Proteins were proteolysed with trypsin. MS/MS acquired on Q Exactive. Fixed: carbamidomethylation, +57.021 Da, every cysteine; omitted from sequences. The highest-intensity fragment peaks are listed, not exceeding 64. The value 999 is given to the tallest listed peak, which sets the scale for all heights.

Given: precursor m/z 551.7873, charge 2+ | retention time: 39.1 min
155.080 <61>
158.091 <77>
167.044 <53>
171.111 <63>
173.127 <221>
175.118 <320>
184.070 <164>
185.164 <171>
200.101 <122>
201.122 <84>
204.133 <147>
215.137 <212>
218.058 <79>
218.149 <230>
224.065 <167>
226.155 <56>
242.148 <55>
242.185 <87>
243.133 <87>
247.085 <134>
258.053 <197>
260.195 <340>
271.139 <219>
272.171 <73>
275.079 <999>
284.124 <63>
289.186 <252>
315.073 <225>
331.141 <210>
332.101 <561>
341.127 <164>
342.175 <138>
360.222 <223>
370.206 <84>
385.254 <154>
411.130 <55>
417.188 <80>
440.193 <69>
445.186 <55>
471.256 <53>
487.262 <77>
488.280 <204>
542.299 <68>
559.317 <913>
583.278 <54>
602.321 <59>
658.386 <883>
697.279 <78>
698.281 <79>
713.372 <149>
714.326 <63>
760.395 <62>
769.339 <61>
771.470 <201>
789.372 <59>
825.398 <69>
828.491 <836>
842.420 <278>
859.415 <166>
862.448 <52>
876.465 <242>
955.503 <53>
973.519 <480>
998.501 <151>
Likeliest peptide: NCGLVAQAAAK [99%]
PTMs: only the fixed ones; Elemental formula: C45H79N15O15S; Calculated monoisotopic mass: 1101.5601 Da; Explained intensity: 58%; Measured neutral mass: 1101.560 Da
Peak assignments: y2 = 218.15; y3 = 289.19; y4 = 360.22; y5 = 488.28; y6 = 559.32; y7 = 658.39; y8 = 771.47; y9 = 828.49; b2 = 275.08; b3 = 332.10; b4 = 445.19; y2-NH3 = 201.12; y5-NH3 = 471.26; b2-NH3 = 258.05; b3-NH3 = 315.07; a2 = 247.09; a4 = 417.19; internal GL = 171.11; internal AQ = 200.10; internal CG = 218.06; internal AQA = 271.14; internal CGL = 331.14; internal AQAA = 342.18; internal VAQA = 370.21